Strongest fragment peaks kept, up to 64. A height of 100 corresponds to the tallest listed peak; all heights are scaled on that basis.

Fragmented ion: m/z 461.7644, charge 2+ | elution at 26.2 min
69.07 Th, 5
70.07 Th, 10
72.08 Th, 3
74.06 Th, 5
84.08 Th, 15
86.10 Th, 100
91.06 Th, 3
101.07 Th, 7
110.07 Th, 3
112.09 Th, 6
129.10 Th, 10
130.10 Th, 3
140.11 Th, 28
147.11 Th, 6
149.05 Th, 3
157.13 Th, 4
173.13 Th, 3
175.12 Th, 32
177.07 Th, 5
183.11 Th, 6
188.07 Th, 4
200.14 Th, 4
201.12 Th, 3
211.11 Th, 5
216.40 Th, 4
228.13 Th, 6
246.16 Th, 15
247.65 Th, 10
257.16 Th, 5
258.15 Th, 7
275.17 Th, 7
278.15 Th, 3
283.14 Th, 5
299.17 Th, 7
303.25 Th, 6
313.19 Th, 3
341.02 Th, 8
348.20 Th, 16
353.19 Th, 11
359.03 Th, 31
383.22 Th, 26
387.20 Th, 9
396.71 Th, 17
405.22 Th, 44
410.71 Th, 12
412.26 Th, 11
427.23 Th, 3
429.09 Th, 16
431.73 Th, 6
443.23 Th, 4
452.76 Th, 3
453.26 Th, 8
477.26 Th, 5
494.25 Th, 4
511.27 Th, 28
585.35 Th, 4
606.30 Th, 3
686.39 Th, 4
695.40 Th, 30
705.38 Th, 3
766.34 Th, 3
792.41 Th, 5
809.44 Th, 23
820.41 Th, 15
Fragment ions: y1 +R 175.12, y2 +A 246.16, y3 +H 383.22, y4 +Q 511.27, y5 +K(prop) 695.40, y5++ 348.20, y6 +N 809.44, y6++ 405.22, b2 +IN 228.13, b3 +K(prop) 412.26, y4-NH3 494.25, y6-NH3 792.41, y6-NH3++ 396.71, b2-NH3 211.11, a2 200.14, p-H2O++ 452.76, p-NH3++ 453.26, internal NK(prop) 299.17, internal K(prop)Q 313.19, internal NK(prop)Q 427.23, imm(L/I) 86.10, imm(Q) 101.07, imm(H) 110.07, imm(R-NH3) 112.09
Match: INK(prop)QHAR
Certainty: high
Other contenders: nothing close
Modified residues: propionylation on K3; Calculated monoisotopic mass: 921.5144 Da; Error: -0.2 ppm; Matched intensity: 58%; Backbone bonds with an ion: 6 of 6; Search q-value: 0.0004; Source protein: Histone acetyltransferase type B catalytic subunit (HAT1, O14929); Residues: 323-329; Organism: Homo sapiens; Neutral mass: 921.514 Da; Order not shown by the fragments: none

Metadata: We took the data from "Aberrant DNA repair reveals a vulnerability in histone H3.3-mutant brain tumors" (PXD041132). The sample originates from Homo sapiens. Sample details: strain: U2OS; material: cells (histone gel bands from total extract). The proteins underwent trypsin digestion. Tandem mass spectra were obtained on Q Exactive HF by means of HCD fragmentation.